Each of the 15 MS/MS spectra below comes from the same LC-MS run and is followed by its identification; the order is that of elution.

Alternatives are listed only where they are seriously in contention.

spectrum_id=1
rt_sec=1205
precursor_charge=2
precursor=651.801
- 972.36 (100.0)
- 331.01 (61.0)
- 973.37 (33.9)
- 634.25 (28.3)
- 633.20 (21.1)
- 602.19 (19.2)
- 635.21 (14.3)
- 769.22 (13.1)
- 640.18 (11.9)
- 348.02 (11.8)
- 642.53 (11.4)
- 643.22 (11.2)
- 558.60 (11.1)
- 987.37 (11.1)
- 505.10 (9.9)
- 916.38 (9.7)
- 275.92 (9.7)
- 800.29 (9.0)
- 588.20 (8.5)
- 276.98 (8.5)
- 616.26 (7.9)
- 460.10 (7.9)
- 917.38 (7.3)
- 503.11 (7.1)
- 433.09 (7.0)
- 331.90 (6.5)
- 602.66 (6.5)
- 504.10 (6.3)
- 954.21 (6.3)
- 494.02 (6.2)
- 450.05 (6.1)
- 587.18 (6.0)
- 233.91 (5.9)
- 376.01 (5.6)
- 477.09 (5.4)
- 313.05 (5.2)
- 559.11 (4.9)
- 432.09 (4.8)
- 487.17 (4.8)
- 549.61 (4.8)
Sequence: VSEAFEHGDPSK [almost certain]
Monoisotopic mass: 1301.5888 Da
Ion assignments: 233.91 (y2) | 313.05 (y3-H2O) | 331.01 (y3) | 503.11 (y5) | 549.61 (y10-H2O(2+)) | 558.60 (y10(2+)) | 602.19 (y11(2+)) | 640.18 (y6) | 642.53 (p-H2O(2+)) | 769.22 (y7) | 800.29 (b7) | 916.38 (y8) | 954.21 (b9-H2O) | 972.36 (b9) | 973.37 (b9 iso1) | 987.37 (y9)

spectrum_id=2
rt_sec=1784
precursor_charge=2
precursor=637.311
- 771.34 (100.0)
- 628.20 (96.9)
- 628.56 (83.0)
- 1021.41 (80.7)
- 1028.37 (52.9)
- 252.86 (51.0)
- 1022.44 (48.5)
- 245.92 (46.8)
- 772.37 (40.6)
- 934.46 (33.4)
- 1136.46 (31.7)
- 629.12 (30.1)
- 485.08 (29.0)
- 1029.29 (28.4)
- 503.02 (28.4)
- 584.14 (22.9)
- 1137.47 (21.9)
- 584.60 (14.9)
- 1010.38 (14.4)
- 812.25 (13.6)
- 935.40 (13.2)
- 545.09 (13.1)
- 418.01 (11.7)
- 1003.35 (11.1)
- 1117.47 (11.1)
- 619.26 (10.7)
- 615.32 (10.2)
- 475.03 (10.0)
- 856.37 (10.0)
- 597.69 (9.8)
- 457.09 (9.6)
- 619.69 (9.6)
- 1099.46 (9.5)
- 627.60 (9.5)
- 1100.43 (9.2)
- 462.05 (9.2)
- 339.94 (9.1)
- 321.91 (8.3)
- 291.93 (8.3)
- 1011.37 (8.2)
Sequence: HDSYPLVTDAR [almost certain]
Monoisotopic mass: 1272.6099 Da
Ion assignments: 245.92 (y2) | 252.86 (b2) | 321.91 (b3-H2O) | 339.94 (b3) | 457.09 (b8(2+)) | 462.05 (y4) | 475.03 (a4) | 485.08 (b4-H2O) | 503.02 (b4) | 628.20 (p-H2O(2+)) | 771.34 (y7) | 772.37 (y7 iso1) | 812.25 (b7) | 934.46 (y8) | 935.40 (y8 iso1) | 1003.35 (y9-H2O) | 1010.38 (b9-H2O) | 1011.37 (b9-H2O iso1) | 1021.41 (y9) | 1022.44 (y9 iso1) | 1028.37 (b9) | 1029.29 (b9 iso1) | 1099.46 (b10) | 1136.46 (y10) | 1137.47 (y10 iso1)

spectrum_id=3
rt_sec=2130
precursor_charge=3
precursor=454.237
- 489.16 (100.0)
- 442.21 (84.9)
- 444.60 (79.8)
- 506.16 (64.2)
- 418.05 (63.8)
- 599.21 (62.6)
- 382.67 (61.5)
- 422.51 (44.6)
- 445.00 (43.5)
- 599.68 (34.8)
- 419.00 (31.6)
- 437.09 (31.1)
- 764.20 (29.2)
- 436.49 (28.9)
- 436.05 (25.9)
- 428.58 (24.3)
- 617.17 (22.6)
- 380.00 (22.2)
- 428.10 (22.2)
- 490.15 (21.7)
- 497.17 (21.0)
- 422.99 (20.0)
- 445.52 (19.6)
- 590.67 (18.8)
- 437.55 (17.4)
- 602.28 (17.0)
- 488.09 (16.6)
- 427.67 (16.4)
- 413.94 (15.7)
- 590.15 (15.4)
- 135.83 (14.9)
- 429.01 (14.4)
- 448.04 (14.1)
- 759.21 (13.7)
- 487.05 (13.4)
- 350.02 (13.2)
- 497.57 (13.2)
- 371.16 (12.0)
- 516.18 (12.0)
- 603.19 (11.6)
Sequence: YWHQGSLATIGK [almost certain]
Monoisotopic mass: 1359.6935 Da
Ion assignments: 350.02 (b2) | 371.16 (b6-H2O(2+)) | 418.05 (y4) | 427.67 (b7-H2O(2+)) | 437.09 (b7(2+)) | 487.05 (b3) | 489.16 (y5) | 490.15 (y5 iso1) | 506.16 (y10(2+)) | 599.21 (y11(2+)) | 602.28 (y6) | 759.21 (b6)

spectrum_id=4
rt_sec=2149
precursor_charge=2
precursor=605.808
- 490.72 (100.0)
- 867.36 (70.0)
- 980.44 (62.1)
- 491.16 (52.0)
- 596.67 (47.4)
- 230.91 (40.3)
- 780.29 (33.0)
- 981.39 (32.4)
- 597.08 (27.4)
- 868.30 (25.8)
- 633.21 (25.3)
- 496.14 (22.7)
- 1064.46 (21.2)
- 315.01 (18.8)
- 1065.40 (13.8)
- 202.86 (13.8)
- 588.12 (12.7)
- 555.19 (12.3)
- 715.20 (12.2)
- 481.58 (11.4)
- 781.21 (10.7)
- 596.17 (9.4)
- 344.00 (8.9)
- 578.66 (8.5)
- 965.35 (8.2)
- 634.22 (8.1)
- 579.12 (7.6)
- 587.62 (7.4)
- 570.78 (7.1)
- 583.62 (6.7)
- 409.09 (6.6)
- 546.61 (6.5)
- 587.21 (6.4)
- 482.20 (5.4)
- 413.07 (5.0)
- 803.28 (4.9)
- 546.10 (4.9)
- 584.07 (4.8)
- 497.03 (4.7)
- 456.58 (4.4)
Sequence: TELSFHSYVK [almost certain]
Monoisotopic mass: 1209.6030 Da
Ion assignments: 202.86 (a2) | 230.91 (b2) | 344.00 (b3) | 409.09 (y3) | 413.07 (b4-H2O) | 490.72 (y8(2+)) | 496.14 (y4) | 497.03 (y4 iso1) | 546.10 (y9-H2O(2+)) | 555.19 (y9(2+)) | 596.67 (p-H2O(2+)) | 633.21 (y5) | 634.22 (y5 iso1) | 715.20 (b6) | 780.29 (y6) | 781.21 (y6 iso1) | 867.36 (y7) | 868.30 (y7 iso1) | 965.35 (b8) | 980.44 (y8) | 981.39 (y8 iso1) | 1064.46 (b9) | 1065.40 (b9 iso1)

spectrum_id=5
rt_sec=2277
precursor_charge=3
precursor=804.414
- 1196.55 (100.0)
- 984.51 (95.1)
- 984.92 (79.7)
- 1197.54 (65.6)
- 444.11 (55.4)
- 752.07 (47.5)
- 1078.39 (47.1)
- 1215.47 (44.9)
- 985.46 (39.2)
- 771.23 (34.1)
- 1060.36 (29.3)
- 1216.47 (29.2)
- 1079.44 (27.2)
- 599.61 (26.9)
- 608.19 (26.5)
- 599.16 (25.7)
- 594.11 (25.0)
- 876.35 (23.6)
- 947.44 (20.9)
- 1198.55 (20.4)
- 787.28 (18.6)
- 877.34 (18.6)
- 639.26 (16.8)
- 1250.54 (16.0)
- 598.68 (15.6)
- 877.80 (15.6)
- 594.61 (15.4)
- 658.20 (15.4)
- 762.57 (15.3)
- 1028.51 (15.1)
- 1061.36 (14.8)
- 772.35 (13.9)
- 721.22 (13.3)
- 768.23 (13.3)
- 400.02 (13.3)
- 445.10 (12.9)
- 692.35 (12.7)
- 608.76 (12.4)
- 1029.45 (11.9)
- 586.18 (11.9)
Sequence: RQEVAYETTHPAGTVIVDTPAR [highly likely]
Monoisotopic mass: 2410.2241 Da
Ion assignments: 444.11 (y4) | 445.10 (y4 iso1) | 598.68 (y12(2+)) | 608.19 (b10(2+)) | 658.20 (y6) | 692.35 (b12(2+)) | 721.22 (b13(2+)) | 768.23 (y15(2+)) | 771.23 (b14(2+) or y7) | 876.35 (b7) | 877.80 (b16(2+)) | 984.51 (b18(2+)) | 1028.51 (y10) | 1029.45 (y10 iso1) | 1060.36 (b9-H2O) | 1078.39 (b9) | 1079.44 (b9 iso1) | 1196.55 (y12) | 1197.54 (y12 iso1) | 1215.47 (b10) | 1216.47 (b10 iso1)

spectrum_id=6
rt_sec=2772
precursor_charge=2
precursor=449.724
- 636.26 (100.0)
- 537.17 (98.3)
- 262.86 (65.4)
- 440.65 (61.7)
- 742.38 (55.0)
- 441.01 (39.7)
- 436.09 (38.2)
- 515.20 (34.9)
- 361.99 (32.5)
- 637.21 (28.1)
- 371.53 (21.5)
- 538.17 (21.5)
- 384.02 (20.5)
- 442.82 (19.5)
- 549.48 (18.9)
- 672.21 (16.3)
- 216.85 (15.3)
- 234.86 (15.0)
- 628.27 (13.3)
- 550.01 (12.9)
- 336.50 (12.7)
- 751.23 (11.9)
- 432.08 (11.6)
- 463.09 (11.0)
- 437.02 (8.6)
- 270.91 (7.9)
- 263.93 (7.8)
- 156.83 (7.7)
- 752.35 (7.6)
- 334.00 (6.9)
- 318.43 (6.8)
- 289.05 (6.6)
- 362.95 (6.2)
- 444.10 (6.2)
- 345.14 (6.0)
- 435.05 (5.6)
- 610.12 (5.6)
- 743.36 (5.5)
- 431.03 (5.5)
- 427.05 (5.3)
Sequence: FDVTFNR [almost certain]
Monoisotopic mass: 897.4345 Da
Ion assignments: 234.86 (a2) | 262.86 (b2) | 289.05 (y2) | 334.00 (a3) | 361.99 (b3) | 362.95 (b3 iso1) | 435.05 (a4) | 436.09 (y3) | 437.02 (y3 iso1) | 440.65 (p-H2O(2+)) | 463.09 (b4) | 537.17 (y4) | 538.17 (y4 iso1) | 610.12 (b5) | 636.26 (y5) | 637.21 (y5 iso1) | 751.23 (y6)

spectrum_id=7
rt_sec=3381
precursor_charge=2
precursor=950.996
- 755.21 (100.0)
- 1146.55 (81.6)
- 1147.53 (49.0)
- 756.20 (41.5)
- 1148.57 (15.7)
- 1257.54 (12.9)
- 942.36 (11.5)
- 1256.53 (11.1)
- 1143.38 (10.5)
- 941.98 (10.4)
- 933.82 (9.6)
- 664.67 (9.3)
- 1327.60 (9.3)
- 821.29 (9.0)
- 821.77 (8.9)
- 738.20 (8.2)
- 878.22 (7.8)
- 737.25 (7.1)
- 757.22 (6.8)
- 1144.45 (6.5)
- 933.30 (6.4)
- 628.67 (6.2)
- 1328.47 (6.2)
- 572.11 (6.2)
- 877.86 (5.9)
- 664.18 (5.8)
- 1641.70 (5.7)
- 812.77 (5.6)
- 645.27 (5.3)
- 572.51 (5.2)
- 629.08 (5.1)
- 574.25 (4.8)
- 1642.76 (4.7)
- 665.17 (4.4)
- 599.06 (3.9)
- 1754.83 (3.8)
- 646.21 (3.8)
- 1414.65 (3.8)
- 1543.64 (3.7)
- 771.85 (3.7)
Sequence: RPNSQGDPYQIASQVLK [almost certain]
Monoisotopic mass: 1899.9803 Da
Ion assignments: 574.25 (y5) | 645.27 (y6) | 664.67 (b12(2+)) | 737.25 (b7-H2O) | 738.20 (b7-NH3) | 755.21 (b7) | 756.20 (b7 iso1) | 771.85 (b14(2+)) | 821.29 (b15(2+)) | 877.86 (b16(2+)) | 941.98 (p-H2O(2+)) | 1143.38 (b10) | 1144.45 (b10 iso1) | 1146.55 (y10) | 1147.53 (y10 iso1) | 1256.53 (b11) | 1327.60 (b12) | 1328.47 (b12 iso1) | 1414.65 (b13) | 1641.70 (b15) | 1642.76 (b15 iso1) | 1754.83 (b16)

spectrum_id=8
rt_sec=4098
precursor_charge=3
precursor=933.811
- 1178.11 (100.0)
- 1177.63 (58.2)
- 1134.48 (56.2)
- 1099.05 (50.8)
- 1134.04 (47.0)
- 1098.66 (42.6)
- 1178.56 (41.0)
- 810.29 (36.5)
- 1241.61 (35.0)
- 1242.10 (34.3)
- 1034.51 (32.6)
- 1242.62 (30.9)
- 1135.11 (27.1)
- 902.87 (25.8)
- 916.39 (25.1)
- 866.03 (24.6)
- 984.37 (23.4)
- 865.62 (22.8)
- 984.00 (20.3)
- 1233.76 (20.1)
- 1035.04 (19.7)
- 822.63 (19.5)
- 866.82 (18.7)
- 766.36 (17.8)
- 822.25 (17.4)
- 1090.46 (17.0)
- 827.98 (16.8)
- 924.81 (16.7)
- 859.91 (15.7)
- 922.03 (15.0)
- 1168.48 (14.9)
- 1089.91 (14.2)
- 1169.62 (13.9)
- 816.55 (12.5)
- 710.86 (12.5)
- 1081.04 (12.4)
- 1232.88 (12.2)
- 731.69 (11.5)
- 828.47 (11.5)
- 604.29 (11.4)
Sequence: GFIQSAQTYALAQGHQQFTPEHVLK [highly likely]
Monoisotopic mass: 2798.4140 Da
Ion assignments: 604.29 (b6) | 710.86 (y12(2+)) | 810.29 (y14(2+)) | 866.03 (y23(3+)) | 902.87 (y16(2+)) | 984.37 (y17(2+)) | 1034.51 (y18(2+)) | 1099.05 (y19(2+)) | 1134.48 (y20(2+)) | 1177.63 (y21(2+)) | 1241.61 (y22(2+))

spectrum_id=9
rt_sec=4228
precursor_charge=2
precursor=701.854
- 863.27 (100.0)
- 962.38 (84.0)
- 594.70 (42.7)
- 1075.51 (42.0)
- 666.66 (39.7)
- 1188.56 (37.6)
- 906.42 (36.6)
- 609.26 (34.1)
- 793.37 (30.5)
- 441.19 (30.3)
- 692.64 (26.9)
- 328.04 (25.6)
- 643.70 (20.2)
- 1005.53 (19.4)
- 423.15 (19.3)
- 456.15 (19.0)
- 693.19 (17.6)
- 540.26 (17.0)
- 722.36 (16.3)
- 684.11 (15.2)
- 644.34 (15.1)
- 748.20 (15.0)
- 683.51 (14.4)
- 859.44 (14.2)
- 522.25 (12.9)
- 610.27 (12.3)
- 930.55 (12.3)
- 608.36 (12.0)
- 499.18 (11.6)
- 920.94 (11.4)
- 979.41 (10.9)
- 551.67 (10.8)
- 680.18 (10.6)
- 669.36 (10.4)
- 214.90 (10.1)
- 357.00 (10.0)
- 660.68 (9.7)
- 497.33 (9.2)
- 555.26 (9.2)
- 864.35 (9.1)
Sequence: TILLVDDDDDLR [highly likely]
Monoisotopic mass: 1401.6987 Da
Ion assignments: 328.04 (b3) | 423.15 (b4-H2O or y7-H2O(2+)) | 441.19 (b4) | 522.25 (b5-H2O) | 540.26 (b5) | 594.70 (y10(2+)) | 692.64 (p-H2O(2+)) | 748.20 (y6) | 863.27 (y7) | 864.35 (y7 iso1) | 962.38 (y8) | 1075.51 (y9) | 1188.56 (y10)

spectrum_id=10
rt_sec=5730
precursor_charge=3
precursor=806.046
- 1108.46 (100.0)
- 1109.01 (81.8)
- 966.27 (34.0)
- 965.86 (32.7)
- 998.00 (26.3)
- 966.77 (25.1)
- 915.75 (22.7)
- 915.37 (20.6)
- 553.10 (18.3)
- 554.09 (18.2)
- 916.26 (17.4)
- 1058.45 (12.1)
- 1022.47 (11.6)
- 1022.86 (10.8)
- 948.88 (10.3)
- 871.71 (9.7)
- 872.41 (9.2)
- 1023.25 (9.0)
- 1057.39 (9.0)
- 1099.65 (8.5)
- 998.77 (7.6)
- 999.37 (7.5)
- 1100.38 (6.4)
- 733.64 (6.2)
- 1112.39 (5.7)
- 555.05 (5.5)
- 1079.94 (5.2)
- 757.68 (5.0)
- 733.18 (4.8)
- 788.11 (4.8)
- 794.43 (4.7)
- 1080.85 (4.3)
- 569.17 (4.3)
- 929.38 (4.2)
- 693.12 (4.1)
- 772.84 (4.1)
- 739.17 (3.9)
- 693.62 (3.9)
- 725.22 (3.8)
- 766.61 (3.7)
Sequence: TVGDLTSEVEC[Carbamidomethyl]IIATEHDAEAR [highly likely]
Monoisotopic mass: 2415.1224 Da
Ion assignments: 693.62 (y12(2+)) | 871.71 (y15(2+)) | 915.75 (y16(2+)) | 966.27 (y17(2+)) | 999.37 (y9) | 1022.47 (y18(2+)) | 1079.94 (y19(2+)) | 1099.65 (y20-H2O(2+)) | 1108.46 (y20(2+))

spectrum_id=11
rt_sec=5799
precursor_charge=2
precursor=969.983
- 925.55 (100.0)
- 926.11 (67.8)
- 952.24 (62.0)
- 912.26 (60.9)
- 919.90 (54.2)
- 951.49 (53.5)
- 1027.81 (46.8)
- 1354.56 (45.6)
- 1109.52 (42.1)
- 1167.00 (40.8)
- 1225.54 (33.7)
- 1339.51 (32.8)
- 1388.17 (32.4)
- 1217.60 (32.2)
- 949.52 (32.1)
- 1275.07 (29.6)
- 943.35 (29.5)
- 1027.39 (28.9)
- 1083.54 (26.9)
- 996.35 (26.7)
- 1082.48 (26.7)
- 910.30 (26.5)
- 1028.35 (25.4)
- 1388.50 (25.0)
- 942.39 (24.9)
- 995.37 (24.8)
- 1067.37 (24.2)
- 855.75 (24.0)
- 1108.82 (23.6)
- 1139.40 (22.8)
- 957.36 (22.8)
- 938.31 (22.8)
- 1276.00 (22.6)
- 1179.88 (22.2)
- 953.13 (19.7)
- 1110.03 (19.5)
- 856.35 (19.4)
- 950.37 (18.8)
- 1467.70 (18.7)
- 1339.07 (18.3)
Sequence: DLKDIEGTEMLASFVDR [highly likely]
Monoisotopic mass: 1937.9404 Da
Ion assignments: 938.31 (y8) | 1067.37 (y9) | 1225.54 (y11) | 1354.56 (y12) | 1467.70 (y13)

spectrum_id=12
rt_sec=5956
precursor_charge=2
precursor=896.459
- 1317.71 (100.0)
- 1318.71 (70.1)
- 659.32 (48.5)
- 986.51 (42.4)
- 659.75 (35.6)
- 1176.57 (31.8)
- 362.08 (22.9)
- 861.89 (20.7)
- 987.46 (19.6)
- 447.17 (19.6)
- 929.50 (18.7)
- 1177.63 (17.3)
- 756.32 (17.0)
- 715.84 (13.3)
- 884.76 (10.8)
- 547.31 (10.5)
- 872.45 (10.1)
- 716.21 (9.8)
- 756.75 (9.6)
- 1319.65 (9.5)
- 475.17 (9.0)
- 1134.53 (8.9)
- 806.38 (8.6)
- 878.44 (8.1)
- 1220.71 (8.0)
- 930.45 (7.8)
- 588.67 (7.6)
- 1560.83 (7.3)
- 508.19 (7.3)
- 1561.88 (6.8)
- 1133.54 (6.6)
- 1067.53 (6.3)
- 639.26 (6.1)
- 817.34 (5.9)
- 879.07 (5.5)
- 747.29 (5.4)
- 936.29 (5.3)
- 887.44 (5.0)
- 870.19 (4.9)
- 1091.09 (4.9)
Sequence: FVDLPSFGGPEVMAIGR [almost certain]
Monoisotopic mass: 1790.9025 Da
Ion assignments: 362.08 (b3) | 447.17 (a4) | 475.17 (b4) | 547.31 (y5) | 659.32 (b6) | 659.75 (y13(2+)) | 715.84 (y14(2+)) | 806.38 (b7) | 872.45 (y8) | 887.44 (p-H2O(2+)) | 929.50 (y9) | 930.45 (y9 iso1) | 986.51 (y10) | 987.46 (y10 iso1) | 1133.54 (y11) | 1220.71 (y12) | 1317.71 (y13) | 1318.71 (y13 iso1) | 1560.83 (b15) | 1561.88 (b15 iso1)

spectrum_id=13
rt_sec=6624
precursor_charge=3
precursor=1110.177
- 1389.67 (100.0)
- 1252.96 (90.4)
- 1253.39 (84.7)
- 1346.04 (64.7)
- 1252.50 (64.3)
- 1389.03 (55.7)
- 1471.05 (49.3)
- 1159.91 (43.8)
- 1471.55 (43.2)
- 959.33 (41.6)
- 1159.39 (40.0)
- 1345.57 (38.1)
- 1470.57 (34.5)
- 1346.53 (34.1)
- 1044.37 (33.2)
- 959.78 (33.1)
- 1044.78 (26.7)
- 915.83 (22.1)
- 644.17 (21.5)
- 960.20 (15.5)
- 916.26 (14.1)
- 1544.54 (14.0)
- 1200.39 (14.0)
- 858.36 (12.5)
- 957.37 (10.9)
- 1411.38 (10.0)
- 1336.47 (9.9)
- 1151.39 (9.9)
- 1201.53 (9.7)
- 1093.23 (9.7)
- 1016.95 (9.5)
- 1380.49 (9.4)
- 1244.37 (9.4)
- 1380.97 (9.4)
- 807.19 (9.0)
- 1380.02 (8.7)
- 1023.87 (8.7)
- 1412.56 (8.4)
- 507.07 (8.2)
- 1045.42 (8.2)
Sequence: AGLFYSWWDDGLSGETDDIGSVVTLHNSMR [highly likely]
Monoisotopic mass: 3327.5143 Da
Ion assignments: 507.07 (y4) | 644.17 (y5) | 807.19 (b7-H2O) | 858.36 (y7) | 915.83 (y17(2+)) | 957.37 (y8) | 959.33 (y18(2+)) | 1044.37 (y20(2+)) | 1093.23 (b20(2+) or y21-H2O(2+)) | 1159.91 (y22(2+)) | 1200.39 (y11) | 1201.53 (y11 iso1) | 1252.96 (y23(2+)) | 1336.47 (y24-H2O(2+)) | 1346.04 (y24(2+)) | 1380.02 (y25-H2O(2+)) | 1389.03 (y25(2+)) | 1411.38 (b12 or b26(2+)) | 1471.05 (y26(2+)) | 1544.54 (y27(2+))

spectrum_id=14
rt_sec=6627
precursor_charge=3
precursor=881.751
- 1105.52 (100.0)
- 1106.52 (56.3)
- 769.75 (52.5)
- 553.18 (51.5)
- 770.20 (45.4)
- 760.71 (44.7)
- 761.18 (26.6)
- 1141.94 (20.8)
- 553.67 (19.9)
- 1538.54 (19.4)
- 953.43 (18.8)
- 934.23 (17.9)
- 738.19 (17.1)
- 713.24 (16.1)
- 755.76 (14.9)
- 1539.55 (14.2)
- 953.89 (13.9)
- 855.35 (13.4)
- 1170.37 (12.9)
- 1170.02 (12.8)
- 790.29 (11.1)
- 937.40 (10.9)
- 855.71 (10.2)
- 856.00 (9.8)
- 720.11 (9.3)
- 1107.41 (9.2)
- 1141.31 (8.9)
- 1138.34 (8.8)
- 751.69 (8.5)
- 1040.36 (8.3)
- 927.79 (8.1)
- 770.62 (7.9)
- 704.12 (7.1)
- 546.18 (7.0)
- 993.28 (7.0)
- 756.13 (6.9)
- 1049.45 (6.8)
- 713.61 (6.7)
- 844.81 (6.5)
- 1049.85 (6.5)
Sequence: DHDDGPTPVGFGDDIPAFMLIAGSAK [highly likely]
Monoisotopic mass: 2642.2323 Da
Ion assignments: 546.18 (y6) | 553.18 (y11(2+)) | 704.12 (b14-H2O(2+)) | 713.24 (b14(2+)) | 720.11 (b7-H2O) | 738.19 (b7) | 760.71 (b15-H2O(2+)) | 769.75 (b15(2+)) | 790.29 (y8) | 844.81 (b17-H2O(2+)) | 855.35 (y17(2+)) | 927.79 (b18(2+)) | 934.23 (b9) | 937.40 (y9) | 953.43 (y19(2+)) | 993.28 (b19(2+)) | 1040.36 (b20-H2O(2+)) | 1049.45 (b20(2+)) | 1105.52 (y11) | 1106.52 (y11 iso1) | 1138.34 (b11) | 1141.94 (b22(2+)) | 1170.37 (b23(2+)) | 1538.54 (b15) | 1539.55 (b15 iso1)

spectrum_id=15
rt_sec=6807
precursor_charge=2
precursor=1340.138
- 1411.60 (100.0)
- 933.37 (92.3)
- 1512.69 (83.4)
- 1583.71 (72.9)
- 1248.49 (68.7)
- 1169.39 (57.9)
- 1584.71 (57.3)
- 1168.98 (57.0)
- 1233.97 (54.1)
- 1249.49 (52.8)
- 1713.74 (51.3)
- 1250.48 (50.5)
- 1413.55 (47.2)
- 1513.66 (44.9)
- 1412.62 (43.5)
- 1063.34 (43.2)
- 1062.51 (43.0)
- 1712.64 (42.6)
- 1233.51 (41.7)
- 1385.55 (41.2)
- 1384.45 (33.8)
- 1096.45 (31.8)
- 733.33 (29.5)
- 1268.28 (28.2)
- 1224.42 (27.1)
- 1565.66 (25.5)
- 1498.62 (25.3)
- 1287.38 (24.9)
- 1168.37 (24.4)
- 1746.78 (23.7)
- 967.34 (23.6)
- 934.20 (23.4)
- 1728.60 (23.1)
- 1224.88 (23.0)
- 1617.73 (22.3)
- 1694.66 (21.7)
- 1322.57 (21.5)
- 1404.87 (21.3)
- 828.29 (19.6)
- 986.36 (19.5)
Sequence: VNPAVEDELEATYWESLDQMLAR [highly likely]
Monoisotopic mass: 2678.2534 Da
Ion assignments: 733.33 (y6) | 828.29 (y7-H2O) | 933.37 (y8) | 934.20 (y8 iso1) | 967.34 (b9) | 1062.51 (y9) | 1096.45 (b10) | 1233.97 (y21(2+)) | 1248.49 (y10) | 1249.49 (y10 iso1) | 1411.60 (y11) | 1412.62 (y11 iso1) | 1413.55 (b13-H2O) | 1512.69 (y12) | 1513.66 (y12 iso1) | 1565.66 (y13-H2O) | 1583.71 (y13) | 1584.71 (y13 iso1) | 1617.73 (b14) | 1694.66 (y14-H2O) | 1712.64 (y14) | 1713.74 (y14 iso1) | 1728.60 (b15-H2O) | 1746.78 (b15)

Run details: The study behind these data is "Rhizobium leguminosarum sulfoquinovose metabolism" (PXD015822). Sample origin: Rhizobium cf. leguminosarum. Experimental condition: material: whole cell lysate; treatment: sulfoquinovose. Enzyme used for proteolysis: trypsin. Acquisition: CID on LTQ Orbitrap Elite. Fragment m/z values are accurate only to about 0.5.